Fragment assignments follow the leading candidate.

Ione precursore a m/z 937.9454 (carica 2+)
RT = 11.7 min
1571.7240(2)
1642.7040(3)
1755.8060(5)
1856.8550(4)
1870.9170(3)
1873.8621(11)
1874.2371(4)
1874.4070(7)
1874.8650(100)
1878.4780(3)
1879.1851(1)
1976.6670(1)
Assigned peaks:
1571.7240	b15
1755.8060	b17
Putative peptide: SSGAHGEEGSARMWKALT
How sure: low

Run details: Sample: Mus musculus. Neuropeptides in the extracellular space of mouse primary somatosensory cortex were sampled in vivo with a membrane-free silicon nanodialysis probe and analysed by LC-MS (DDA-PASEF discovery, PRM-PASEF targeted). Somatosensory cortex tissue extracts were analysed by DDA to build a spectral library and to compare peptides with local mRNA expression. The peptides under study were measured in the absence of a protease digestion step. The measurements were made on timsTOF Pro.